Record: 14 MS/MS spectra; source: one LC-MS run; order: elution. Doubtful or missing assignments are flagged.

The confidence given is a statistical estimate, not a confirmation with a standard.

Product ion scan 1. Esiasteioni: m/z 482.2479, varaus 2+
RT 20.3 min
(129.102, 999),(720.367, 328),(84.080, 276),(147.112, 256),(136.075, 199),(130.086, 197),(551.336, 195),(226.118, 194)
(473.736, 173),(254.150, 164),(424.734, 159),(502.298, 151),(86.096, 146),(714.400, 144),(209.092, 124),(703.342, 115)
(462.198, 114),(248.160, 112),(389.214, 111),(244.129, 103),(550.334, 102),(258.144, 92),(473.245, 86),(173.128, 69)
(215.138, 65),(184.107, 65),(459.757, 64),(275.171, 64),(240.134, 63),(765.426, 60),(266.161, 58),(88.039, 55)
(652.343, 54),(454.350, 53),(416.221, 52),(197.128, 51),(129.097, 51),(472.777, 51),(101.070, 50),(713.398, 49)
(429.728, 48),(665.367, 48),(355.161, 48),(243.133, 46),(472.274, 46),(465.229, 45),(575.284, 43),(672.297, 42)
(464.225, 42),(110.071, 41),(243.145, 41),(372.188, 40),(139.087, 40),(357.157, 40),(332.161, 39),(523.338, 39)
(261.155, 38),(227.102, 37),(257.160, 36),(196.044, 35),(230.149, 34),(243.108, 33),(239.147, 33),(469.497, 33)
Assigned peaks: y1 = 147.112, y2 = 275.171, y3 = 389.214, y4 = 502.298, y5 = 720.367, y6^2 = 424.734, b2 = 244.129, b3 = 462.198, b4 = 575.284, y1-18 = 129.102, y1-17 = 130.086, y2-18 = 257.160, y2-17 = 258.144, y3-17 = 372.188, y5-17 = 703.342, y6-17^2 = 416.221, b2-18 = 226.118, b2-17 = 227.102, b5-17 = 672.297, a1 = 88.039, precursor-18^2 = 473.245, precursor-17^2 = 473.736, imm(K-17) = 84.080, imm(L/I) = 86.096, imm(Q) = 101.070
Hits:
1. DKW(+31.99)LNQK [0.90]
Molecular formula: C42H66N12O14
Calculated mass: 962.4821 Da

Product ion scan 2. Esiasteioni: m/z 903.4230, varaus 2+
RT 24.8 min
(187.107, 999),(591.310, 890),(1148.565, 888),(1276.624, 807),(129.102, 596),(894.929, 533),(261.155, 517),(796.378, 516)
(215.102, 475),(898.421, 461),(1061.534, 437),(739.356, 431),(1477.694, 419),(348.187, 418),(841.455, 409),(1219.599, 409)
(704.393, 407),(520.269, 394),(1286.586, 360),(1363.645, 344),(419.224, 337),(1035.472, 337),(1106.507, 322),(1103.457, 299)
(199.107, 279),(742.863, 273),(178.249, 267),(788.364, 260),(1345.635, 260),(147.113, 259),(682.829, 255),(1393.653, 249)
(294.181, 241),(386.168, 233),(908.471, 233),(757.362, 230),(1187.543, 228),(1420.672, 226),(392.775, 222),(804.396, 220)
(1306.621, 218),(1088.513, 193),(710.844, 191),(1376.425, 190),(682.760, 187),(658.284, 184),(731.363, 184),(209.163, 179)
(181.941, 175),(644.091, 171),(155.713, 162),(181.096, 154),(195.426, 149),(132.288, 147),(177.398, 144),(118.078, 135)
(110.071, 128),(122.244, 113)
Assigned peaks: y1 = 147.113, y2 = 261.155, y3 = 348.187, y4 = 419.224, y5 = 520.269, y6 = 591.310, y7 = 704.393, y8 = 841.455, y10 = 1061.534, y11 = 1148.565, y12 = 1219.599, y13 = 1276.624, y14 = 1363.645, y15 = 1420.672, y15^2 = 710.844, y16 = 1477.694, y16^2 = 739.356, y17^2 = 796.378, b2 = 215.102, b4 = 386.168, b8 = 658.284, b14 = 1286.586, y1-18 = 129.102, y14-18 = 1345.635, a2 = 187.107, imm(H) = 110.071
Hits:
1. DVNGGSGASGYHIATASNK [0.75]

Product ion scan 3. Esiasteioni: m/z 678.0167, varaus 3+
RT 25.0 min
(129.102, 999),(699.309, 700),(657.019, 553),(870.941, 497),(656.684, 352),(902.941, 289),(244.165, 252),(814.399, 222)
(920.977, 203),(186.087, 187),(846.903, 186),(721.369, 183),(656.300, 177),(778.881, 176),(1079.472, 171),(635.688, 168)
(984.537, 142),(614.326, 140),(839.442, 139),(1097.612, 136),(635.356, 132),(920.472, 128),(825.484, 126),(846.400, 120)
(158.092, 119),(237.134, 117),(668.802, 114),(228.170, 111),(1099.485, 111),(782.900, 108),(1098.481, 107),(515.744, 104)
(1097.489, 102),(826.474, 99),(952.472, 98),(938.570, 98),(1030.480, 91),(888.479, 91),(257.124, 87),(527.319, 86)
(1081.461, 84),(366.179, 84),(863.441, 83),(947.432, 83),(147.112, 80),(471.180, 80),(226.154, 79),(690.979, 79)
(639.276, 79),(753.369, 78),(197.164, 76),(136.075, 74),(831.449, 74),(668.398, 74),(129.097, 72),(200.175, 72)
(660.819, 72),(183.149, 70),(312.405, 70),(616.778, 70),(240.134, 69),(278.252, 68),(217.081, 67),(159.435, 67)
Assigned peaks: y1 = 147.112, y2 = 244.165, y8 = 947.432, y11^2 = 660.819, y14^2 = 753.369, y16^2 = 846.400, y17^2 = 902.941, y18^2 = 952.472, b2 = 228.170, b5 = 527.319, b9 = 825.484, b10 = 938.570, y1-18 = 129.102, y2-18 = 226.154, y9-64 = 1030.480, y14-64^2 = 721.369, y16-64^2 = 814.399, y17-64^2 = 870.941, y18-64^2 = 920.472, a2 = 200.175, precursor-64^3 = 656.684, precursor-64^3 13C = 657.019, y16^2 13C = 846.903, y18-64^2 13C = 920.977
Hits:
1. KVLADGGALIM(+15.99)M(+31.99)SHMGKPK [0.55]
2. KVLADGGALIM(+15.99)MSHM(+31.99)GKPK [0.30]
These differ only in where the modification sits.

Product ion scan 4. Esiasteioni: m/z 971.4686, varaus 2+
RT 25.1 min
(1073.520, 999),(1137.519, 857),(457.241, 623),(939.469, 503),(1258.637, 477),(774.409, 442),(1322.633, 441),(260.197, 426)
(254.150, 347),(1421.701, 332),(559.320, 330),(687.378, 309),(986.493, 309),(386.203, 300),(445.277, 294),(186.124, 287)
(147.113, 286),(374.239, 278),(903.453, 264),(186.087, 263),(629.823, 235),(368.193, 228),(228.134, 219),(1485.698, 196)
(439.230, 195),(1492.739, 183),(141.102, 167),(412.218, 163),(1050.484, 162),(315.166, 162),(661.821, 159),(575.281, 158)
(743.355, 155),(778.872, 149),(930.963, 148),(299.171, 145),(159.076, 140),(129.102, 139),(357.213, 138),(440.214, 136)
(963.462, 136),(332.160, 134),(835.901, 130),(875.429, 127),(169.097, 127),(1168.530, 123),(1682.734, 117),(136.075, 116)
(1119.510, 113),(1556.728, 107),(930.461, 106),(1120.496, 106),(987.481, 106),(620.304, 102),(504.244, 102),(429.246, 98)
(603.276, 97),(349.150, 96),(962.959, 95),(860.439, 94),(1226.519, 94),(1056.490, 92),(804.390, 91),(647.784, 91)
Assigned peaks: y1 = 147.113, y2 = 260.197, y3 = 374.239, y4 = 445.277, y5 = 559.320, y7 = 687.378, y8 = 774.409, y9 = 903.453, y10 = 1050.484, y11 = 1137.519, y12 = 1322.633, y12^2 = 661.821, y13 = 1485.698, y13^2 = 743.355, y14 = 1556.728, y14^2 = 778.872, y15^2 = 835.901, b2 = 159.076, b4 = 386.203, b5 = 457.241, b6 = 620.304, b10 = 1168.530, b16 = 1682.734, y1-18 = 129.102, y3-17 = 357.213, y10-64 = 986.493, y11-64 = 1073.520, y11-18 = 1119.510, y11-17 = 1120.496, y12-64 = 1258.637, y12-64^2 = 629.823, y13-64 = 1421.701, y14-64 = 1492.739, b3-18 = 254.150, b4-18 = 368.193, b5-18 = 439.230, b5-17 = 440.214, b6-17 = 603.276, b8-17 = 875.429, b12-18^2 = 647.784, a5 = 429.246, precursor-64^2 = 939.469, precursor-17^2 = 962.959, int NA = 186.087, int LN = 228.134, int LNA = 299.171, int SLN = 315.166, int NAY = 349.150, imm(Y) = 136.075, precursor-17^2 13C = 963.462
Hits:
1. ASLNAYK(+57.02)SM(+15.99)ESGANANLK [0.90]
Molecular formula: C80H132N24O30S
Calculated mass: 1940.9262 Da

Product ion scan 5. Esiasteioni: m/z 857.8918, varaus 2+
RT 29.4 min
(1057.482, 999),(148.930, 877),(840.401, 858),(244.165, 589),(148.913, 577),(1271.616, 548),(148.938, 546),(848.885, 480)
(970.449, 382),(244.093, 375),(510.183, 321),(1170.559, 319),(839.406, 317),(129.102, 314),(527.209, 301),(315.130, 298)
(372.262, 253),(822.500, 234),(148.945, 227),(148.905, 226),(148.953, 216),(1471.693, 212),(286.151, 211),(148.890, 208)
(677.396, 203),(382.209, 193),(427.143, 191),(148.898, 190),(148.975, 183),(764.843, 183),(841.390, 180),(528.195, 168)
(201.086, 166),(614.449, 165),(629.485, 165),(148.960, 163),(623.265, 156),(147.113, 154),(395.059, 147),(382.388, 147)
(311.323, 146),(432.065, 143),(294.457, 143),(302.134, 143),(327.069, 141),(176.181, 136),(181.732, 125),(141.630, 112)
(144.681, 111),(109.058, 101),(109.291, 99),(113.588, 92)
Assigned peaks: y1 = 147.113, y2 = 244.165, y3 = 372.262, y6 = 677.396, y8 = 970.449, y9 = 1057.482, y10 = 1170.559, y11 = 1271.616, y13 = 1471.693, b2 = 244.093, b3 = 315.130, y1-18 = 129.102, b4-17 = 427.143, b5-18 = 527.209, b5-17 = 528.195, precursor-18^2 = 848.885, int AET = 302.134
Hits:
1. QDAETISC(+119.00)AFSAKPK [0.90]
Molecular formula: C71H115N19O26S2
Calculated mass: 1713.7702 Da

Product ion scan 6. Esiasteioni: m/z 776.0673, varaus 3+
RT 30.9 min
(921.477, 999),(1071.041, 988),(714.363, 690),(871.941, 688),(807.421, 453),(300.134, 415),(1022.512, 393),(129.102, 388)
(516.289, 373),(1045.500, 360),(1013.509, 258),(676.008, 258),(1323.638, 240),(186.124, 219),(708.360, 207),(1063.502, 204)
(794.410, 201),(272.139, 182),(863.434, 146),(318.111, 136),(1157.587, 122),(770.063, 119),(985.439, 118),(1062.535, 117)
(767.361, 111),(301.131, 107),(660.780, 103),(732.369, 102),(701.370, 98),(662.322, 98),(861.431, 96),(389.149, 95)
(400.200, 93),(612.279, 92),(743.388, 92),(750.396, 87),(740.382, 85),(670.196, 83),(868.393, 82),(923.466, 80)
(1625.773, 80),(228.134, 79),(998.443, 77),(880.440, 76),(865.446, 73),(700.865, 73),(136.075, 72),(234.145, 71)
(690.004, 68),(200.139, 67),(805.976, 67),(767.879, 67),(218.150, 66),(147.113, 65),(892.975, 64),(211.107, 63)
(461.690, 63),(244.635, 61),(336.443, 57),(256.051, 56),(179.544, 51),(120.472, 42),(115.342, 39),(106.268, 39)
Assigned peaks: y5 = 516.289, y7 = 732.369, y11 = 1157.587, y13^2 = 700.865, y14^2 = 750.396, y15^2 = 807.421, y16^2 = 871.941, y17^2 = 921.477, y18^2 = 1022.512, y19^2 = 1071.041, y19^3 = 714.363, b2 = 186.124, b9 = 1013.509, y16-17^2 = 863.434, y19-17^2 = 1062.535, precursor-18^3 = 770.063, int LN-28 = 200.139, int LN = 228.134, int PW(+15.99)-28 = 272.139, int PW(+15.99) = 300.134, y13^2 13C = 701.370
Hits:
1. GKPW(+15.99)VENVSRPNTITDGLNGR [0.75]

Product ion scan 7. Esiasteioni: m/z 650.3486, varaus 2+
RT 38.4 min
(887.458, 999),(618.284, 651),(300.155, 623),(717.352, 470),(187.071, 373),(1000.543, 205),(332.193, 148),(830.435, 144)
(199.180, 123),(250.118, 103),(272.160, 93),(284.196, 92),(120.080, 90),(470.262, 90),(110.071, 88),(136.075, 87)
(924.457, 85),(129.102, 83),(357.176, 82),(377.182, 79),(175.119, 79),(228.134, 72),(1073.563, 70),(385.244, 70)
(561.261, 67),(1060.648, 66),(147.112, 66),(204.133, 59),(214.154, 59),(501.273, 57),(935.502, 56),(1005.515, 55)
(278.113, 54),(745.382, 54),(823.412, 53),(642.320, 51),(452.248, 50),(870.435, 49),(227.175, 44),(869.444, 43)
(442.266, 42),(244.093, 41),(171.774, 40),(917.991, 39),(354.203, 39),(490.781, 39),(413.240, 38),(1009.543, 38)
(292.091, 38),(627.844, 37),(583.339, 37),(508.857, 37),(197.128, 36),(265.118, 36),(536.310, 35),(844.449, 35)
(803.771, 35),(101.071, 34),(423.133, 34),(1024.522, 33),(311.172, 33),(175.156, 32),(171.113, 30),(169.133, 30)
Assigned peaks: y1 = 147.112, y2 = 204.133, y4 = 332.193, y6 = 561.261, y7 = 618.284, y8 = 717.352, y9 = 830.435, y10 = 887.458, y11 = 1000.543, b2 = 187.071, b3 = 300.155, b4 = 413.240, b5 = 470.262, b6 = 583.339, y1-18 = 129.102, y10-17 = 870.435, b5-18 = 452.248, a3 = 272.160, a4 = 385.244, a5 = 442.266, int IG = 171.113, int LI-28 = 199.180, int LI = 227.175, int N(+0.98)GA = 244.093, int LIG = 284.196
Hits:
1. GELIGLVGNN(+0.98)GAGK [0.90]
2. GELIGLVGN(+0.98)NGAGK [0.05]
These differ only in where the modification sits.
Molecular formula: C55H94N16O20
Calculated mass: 1298.6830 Da

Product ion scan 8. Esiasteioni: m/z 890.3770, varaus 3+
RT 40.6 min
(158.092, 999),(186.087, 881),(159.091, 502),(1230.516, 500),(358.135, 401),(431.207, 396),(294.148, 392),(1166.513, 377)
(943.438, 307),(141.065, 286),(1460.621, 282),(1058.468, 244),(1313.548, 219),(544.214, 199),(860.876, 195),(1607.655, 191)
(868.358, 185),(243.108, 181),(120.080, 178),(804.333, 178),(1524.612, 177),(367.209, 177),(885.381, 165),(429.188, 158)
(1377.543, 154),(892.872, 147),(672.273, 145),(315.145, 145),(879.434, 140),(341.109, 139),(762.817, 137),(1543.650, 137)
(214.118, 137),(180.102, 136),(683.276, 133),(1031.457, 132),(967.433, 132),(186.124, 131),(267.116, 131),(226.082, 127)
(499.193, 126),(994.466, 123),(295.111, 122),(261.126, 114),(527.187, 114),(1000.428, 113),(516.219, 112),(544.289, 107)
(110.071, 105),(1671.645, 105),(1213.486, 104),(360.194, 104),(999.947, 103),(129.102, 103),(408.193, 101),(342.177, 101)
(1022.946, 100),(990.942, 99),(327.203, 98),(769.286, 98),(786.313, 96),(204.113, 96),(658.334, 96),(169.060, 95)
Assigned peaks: y2 = 294.148, y3 = 431.207, y4 = 544.289, y5 = 658.334, y8 = 943.438, y9 = 1058.468, y11 = 1230.516, y14 = 1671.645, y15^2 = 892.872, b2 = 186.087, b3 = 243.108, b4 = 358.135, b5 = 544.214, b6 = 672.273, b7 = 786.313, b8 = 885.381, y1-18 = 129.102, y3-64 = 367.209, y9-64 = 994.466, y11-64 = 1166.513, y11-17 = 1213.486, y14-64 = 1607.655, y15-64^2 = 860.876, b2-17 = 169.060, b3-17 = 226.082, b4-17 = 341.109, b5-17 = 527.187, b7-17 = 769.286, b8-17 = 868.358, a2 = 158.092, a5 = 516.219, int NV-28 = 186.124, int NV = 214.118, int WQ = 315.145, int NVI = 327.203, int QNV = 342.177, int WQN = 429.188, imm(H) = 110.071, imm(F) = 120.080, imm(W) = 159.091
Hits:
1. NAGDWQNVIMFM(+31.99)GDDGNNNLHM(+15.99)K [0.45]
2. NAGDWQNVIM(+31.99)FMGDDGNNNLHM(+15.99)K [0.45]
These differ only in where the modification sits.

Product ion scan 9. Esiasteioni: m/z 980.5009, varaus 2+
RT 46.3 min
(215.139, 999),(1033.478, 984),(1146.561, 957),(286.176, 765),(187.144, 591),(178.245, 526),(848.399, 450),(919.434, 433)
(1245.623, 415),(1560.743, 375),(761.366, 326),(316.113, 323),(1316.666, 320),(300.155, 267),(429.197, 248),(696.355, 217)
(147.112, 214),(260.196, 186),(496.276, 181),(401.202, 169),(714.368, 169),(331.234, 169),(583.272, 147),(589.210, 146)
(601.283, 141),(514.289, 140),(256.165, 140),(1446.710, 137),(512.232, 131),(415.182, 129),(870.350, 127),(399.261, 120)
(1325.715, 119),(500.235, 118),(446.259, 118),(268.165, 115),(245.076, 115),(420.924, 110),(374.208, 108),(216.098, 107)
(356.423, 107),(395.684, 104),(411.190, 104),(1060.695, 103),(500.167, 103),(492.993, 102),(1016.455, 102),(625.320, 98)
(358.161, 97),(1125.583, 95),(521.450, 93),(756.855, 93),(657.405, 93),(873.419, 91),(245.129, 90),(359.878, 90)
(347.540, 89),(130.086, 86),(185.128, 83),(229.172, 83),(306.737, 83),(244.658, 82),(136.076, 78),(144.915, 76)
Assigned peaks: y1 = 147.112, y2 = 260.196, y3 = 331.234, y4 = 446.259, y7 = 761.366, y8 = 848.399, y9 = 919.434, y10 = 1033.478, y11 = 1146.561, y12 = 1245.623, y13 = 1316.666, y15 = 1560.743, b2 = 215.139, b3 = 286.176, b4 = 399.261, b5 = 514.289, b7 = 714.368, y1-17 = 130.086, y10-17 = 1016.455, b3-18 = 268.165, b5-18 = 496.276, b6-18 = 625.320, b7-18 = 696.355, a2 = 187.144, int LA = 185.128, int ASG = 216.098, int DE = 245.076, int ALD = 300.155, int DEA = 316.113, int LDE = 358.161, int DEAV = 415.182, int ALDE = 429.197
Hits:
1. TLALDEAVINASGEEDAIK with an M+1 precursor [0.90]
Molecular formula: C83H139N21O33
Calculated mass: 1957.9844 Da

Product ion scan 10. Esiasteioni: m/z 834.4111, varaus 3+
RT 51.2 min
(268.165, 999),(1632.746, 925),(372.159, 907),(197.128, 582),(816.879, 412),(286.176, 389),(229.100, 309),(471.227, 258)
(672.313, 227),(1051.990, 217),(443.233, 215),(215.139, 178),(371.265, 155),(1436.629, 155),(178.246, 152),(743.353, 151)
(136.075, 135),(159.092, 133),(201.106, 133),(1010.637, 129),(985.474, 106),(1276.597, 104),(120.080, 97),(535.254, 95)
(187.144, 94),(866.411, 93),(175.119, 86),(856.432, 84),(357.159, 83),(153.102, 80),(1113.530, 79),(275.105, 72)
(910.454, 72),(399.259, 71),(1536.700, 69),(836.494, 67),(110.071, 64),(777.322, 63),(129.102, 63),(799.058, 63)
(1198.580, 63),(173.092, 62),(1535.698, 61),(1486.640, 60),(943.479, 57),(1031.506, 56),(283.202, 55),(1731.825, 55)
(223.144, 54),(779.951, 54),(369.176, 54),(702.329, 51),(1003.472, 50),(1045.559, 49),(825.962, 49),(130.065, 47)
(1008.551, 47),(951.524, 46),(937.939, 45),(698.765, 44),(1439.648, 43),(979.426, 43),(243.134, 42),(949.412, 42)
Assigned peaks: y4 = 535.254, y5 = 672.313, y6 = 743.353, y7 = 856.432, y8 = 985.474, y9 = 1113.530, y10 = 1276.597, y11 = 1436.629, y12 = 1535.698, y13 = 1632.746, y13^2 = 816.879, y14 = 1731.825, y14^2 = 866.411, y15^2 = 937.939, y17^2 = 1051.990, b2 = 215.139, b3 = 286.176, b4 = 399.259, y1-18 = 129.102, b2-18 = 197.128, b3-18 = 268.165, a2 = 187.144, a4 = 371.265, int TA = 173.092, int PM-28 = 201.106, int PM = 229.100, int E(+14.02)V = 243.134, int ME(+14.02) = 275.105, int PVC(+57.02) = 357.159, int PME(+14.02) = 372.159, int PME(+14.02)V = 471.227, int PVC(+57.02)YQE = 777.322, imm(H) = 110.071, imm(Y) = 136.075, y12 13C = 1536.700
Hits:
1. ITALPME(+14.02)VPVC(+57.02)YQEIAHC(+57.02)LDK [0.90]
Molecular formula: C110H177N27O33S3
Calculated mass: 2500.2164 Da

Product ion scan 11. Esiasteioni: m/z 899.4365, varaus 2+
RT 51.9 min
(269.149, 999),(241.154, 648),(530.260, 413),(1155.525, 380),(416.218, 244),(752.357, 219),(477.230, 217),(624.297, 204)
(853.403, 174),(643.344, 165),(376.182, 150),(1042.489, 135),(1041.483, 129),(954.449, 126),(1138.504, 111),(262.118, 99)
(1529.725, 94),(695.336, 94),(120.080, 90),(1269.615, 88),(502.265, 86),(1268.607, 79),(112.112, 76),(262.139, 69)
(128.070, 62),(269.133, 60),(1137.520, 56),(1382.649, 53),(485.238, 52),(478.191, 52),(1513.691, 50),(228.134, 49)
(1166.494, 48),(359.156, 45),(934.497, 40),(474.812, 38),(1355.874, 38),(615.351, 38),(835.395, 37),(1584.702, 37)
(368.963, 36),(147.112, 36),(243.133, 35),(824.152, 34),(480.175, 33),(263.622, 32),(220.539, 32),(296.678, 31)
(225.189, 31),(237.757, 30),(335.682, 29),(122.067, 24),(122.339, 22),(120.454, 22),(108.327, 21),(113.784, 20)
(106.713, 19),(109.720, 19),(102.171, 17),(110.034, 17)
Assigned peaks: y1 = 147.112, y2 = 262.139, y3 = 376.182, y4 = 477.230, y5 = 624.297, y6 = 695.336, y7 = 752.357, y8 = 853.403, y9 = 954.449, y10 = 1041.483, y11 = 1155.525, y12 = 1268.607, y13 = 1382.649, y14 = 1529.725, b2 = 269.149, b3 = 416.218, b4 = 530.260, b5 = 643.344, y3-17 = 359.156, y8-18 = 835.395, y11-18 = 1137.520, y11-17 = 1138.504, a1 = 112.112, a2 = 241.154, a4 = 502.265, a5 = 615.351, int NI = 228.134, int FN = 262.118, int FTND = 478.191, imm(F) = 120.080, y10 13C = 1042.489, y12 13C = 1269.615
Hits:
1. (+26.02)-LEFNINSTTGAFTNDK [0.90]
Calculated mass: 1796.8581 Da

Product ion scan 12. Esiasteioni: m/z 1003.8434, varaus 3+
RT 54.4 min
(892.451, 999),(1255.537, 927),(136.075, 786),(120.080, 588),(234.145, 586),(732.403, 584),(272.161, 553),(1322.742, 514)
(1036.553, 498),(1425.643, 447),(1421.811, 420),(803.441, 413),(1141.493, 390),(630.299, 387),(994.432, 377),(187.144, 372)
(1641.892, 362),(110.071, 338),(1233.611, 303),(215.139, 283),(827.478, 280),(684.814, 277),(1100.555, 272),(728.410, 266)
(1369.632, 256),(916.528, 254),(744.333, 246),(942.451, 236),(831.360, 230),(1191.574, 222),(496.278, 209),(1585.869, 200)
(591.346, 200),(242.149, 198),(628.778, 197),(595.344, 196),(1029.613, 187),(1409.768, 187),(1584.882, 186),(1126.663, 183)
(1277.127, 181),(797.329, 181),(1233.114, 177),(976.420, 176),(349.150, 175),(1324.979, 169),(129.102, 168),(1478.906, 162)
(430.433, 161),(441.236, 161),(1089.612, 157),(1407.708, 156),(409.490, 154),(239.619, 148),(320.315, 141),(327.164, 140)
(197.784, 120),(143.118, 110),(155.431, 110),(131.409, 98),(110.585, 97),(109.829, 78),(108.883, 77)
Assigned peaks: y2 = 234.145, y4 = 496.278, y5 = 595.344, y6 = 732.403, y7 = 803.441, y8 = 916.528, y9 = 1029.613, y10 = 1126.663, y12 = 1322.742, y13 = 1421.811, y14 = 1584.882, y15 = 1641.892, b7 = 744.333, b8 = 831.360, b9 = 994.432, b10 = 1141.493, b11 = 1255.537, b12^2 = 684.814, b13 = 1425.643, y1-18 = 129.102, b4-18 = 327.164, b9-18 = 976.420, imm(H) = 110.071, imm(F) = 120.080, imm(Y) = 136.075
Hits:
1. SGTVFHDSYFNLGYVD(-18.01)VPLLAHVYVSK [0.90]
Molecular formula: C143H205N33O39
Calculated mass: 3008.5072 Da

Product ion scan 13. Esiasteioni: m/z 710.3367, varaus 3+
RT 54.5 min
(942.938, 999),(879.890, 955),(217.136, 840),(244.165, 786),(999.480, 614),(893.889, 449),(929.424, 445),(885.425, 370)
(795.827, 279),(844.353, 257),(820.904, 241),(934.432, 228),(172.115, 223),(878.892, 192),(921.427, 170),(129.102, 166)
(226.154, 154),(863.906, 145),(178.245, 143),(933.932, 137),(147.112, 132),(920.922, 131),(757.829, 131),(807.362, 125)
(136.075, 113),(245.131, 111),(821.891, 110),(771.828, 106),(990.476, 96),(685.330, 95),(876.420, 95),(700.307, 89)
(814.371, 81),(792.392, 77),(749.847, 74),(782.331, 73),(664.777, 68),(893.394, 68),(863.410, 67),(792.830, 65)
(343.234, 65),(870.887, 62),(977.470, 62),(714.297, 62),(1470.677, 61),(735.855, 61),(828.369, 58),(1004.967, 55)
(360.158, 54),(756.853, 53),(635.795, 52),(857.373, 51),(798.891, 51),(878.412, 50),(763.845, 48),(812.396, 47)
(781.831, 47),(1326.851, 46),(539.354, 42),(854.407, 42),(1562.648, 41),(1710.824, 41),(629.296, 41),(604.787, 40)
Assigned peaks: none
Hits: unknown

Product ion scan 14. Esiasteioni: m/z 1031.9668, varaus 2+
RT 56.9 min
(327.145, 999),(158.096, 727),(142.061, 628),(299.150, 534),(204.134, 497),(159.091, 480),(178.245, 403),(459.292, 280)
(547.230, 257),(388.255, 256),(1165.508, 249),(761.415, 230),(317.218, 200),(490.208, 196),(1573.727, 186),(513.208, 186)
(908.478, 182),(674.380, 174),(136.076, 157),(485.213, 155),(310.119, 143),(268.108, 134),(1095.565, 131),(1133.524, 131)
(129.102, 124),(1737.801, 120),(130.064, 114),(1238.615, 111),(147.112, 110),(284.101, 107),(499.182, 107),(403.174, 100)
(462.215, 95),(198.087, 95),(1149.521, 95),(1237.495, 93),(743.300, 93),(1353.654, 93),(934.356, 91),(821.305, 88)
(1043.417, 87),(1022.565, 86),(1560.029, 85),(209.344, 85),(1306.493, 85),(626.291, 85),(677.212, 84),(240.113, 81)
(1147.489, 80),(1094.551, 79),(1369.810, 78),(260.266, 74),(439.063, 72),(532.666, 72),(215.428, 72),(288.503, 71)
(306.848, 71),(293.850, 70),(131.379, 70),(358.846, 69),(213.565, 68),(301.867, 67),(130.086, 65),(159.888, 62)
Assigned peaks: y1 = 147.112, y2 = 204.134, y3 = 317.218, y4 = 388.255, y5 = 459.292, y7 = 674.380, y8 = 761.415, y9 = 908.478, y12 = 1238.615, y13 = 1353.654, y15 = 1573.727, b2 = 327.145, b3 = 490.208, b4 = 547.230, y1-18 = 129.102, y1-17 = 130.086, b2-17 = 310.119, a2 = 299.150, a3 = 462.215, int YGYD = 499.182, imm(Y) = 136.076, imm(W) = 159.091
Hits:
1. (+26.02)-NWYGYDGSWFSNTAAIGK [0.85]
Calculated mass: 2061.9221 Da

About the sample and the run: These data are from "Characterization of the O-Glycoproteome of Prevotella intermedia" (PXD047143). Species sampled: Prevotella intermedia ATCC 25611 = DSM 20706. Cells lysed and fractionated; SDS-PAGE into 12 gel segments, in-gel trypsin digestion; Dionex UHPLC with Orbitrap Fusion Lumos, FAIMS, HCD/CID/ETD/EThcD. Conditions of this sample: strain: ATCC 25611. The proteins had been digested by trypsin. The experiment used Orbitrap Fusion Lumos as its mass spectrometer.